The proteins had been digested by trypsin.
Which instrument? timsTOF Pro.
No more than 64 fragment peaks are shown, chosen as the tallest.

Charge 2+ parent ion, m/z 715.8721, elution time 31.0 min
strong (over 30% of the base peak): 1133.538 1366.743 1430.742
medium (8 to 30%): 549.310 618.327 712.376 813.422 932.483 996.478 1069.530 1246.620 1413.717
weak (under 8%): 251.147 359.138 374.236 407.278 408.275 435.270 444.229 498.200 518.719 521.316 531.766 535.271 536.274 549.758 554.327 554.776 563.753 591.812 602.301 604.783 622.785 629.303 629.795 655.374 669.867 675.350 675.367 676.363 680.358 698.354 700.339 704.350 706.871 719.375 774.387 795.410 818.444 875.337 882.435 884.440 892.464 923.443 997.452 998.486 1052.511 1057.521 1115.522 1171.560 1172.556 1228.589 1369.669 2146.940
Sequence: AIIHNYTPM(+15.99)NLK
How sure: 99%
Other possibilities: -
Modifications: oxidation on M9 | Elemental formula: C64H103N17O18S | Calculated mass: 1429.7388 Da | Precursor mass error: -6.4 ppm | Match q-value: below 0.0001 | Order not fixed by the main ion series: P8-M9, L11-K12
Labelled peaks:
int(PM(+15.99)N) 359.138
y3 374.236
a4 407.278
b4 435.270
a5 521.316
b5 549.310
y5-CH4SO 554.327
y5 618.327
y6-CH4SO 655.374
y11^2 680.358
p-H2O^2 706.871
b6 712.376
y6 719.375
b7-H2O 795.410
b7 813.422
y7-CH4SO 818.444
y7 882.435
b8-H2O 892.464
y8-CH4SO 932.483
y8 996.478
y9-H2O 1115.522
y9 1133.538
b10 1171.560
b10+i 1172.556
y10 1246.620
p 1430.742